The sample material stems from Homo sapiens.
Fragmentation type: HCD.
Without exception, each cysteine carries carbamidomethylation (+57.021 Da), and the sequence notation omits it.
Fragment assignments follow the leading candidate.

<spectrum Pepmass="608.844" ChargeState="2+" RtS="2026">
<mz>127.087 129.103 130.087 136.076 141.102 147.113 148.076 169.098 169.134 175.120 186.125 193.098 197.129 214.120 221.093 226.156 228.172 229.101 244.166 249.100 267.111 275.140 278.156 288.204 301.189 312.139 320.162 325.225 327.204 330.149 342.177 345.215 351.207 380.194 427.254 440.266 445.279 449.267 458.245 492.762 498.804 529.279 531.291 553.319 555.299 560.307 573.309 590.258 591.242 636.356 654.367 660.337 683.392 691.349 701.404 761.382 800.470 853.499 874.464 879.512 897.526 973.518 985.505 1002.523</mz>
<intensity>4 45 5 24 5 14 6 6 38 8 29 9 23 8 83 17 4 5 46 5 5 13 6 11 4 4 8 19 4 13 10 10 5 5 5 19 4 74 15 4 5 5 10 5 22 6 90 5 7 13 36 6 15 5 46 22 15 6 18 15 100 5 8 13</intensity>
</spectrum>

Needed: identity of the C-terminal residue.
It is lysine (K).

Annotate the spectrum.
y8 (897.526), y5 (573.309), b2 (221.093), y8^2+ (449.267), y6 (701.404), y2 (244.166), y1-H2O (129.103), internal-VP-CO (169.134), internal-PVKPMT (654.367), imm. Y (136.076), internal-VP (197.129), y5-H2O (555.299), internal-PVK (325.225), y8-H2O^2+ (440.266), y2-H2O (226.156), y7 (800.470), y4-H2O (458.245), y6-H2O (683.392), y8-H2O (879.512), y1 (147.113), internal-PMT (330.149), y3 (345.215), a2 (193.098), b3 (320.162), y5-H2O^2+ (278.156), b9 (973.518), y6^2+ (351.207), y9^2+ (498.804), internal-PVKPM (553.319), y1-NH3 (130.087), internal-PM (229.101), internal-VK (228.172), y3-H2O (327.204), internal-PMT-H2O (312.139)

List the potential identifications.
1. YGVPVKPMTPK: very high

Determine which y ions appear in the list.
y1, y2, y3, y5, y6, y7, y8 and y9.